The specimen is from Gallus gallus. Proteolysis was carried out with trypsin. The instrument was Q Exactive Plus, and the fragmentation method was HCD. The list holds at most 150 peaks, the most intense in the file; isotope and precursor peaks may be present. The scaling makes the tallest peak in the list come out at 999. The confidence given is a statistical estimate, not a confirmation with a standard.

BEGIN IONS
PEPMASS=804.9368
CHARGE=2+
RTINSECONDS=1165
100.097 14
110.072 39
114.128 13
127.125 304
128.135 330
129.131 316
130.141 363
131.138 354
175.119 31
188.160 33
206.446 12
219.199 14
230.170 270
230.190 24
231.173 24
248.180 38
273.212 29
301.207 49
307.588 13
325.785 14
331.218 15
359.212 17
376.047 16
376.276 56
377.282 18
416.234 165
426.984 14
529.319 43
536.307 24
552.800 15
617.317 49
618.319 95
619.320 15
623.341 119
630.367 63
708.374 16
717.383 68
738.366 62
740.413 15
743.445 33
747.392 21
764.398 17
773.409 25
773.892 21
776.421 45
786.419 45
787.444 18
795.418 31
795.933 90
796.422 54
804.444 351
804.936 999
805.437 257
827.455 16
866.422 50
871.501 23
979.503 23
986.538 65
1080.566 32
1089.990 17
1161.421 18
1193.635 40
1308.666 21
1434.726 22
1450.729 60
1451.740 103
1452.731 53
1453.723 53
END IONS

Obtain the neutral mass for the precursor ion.
The value is 1607.859 Da, the product of (m/z − 1.00728) and 2.

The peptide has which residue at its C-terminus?
Lysine, symbol K.

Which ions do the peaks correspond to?
mz,ion
376.276,y(1) +K[+229.1629]
536.307,y(2) +C[+57.0215]
623.341,y(3) +S
738.366,y(4) +D
866.422,y(5) +Q
979.503,y(6) +L
1080.566,y(7) +T
1193.635,y(8) +L
1308.666,y(9) +D
301.207,b(1) +[+229.1629]-A
416.234,b(2) +D
529.319,b(3) +L
630.367,b(4) +T
743.445,b(5) +L
871.501,b(6) +Q
986.538,b(7) +D
273.212,a(1)
795.933,precursor-H2O++
796.422,precursor-NH3++
804.936,precursor++
230.170,intact tag
127.125,reporter ion
128.135,reporter ion
129.131,reporter ion
130.141,reporter ion
131.138,reporter ion
231.173,intact tag isotope
377.282,y(1) isotope
805.437,precursor++ isotope

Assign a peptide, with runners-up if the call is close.
[+229.1629]-ADLTLQDSC[+57.0215]K[+229.1629] (99%)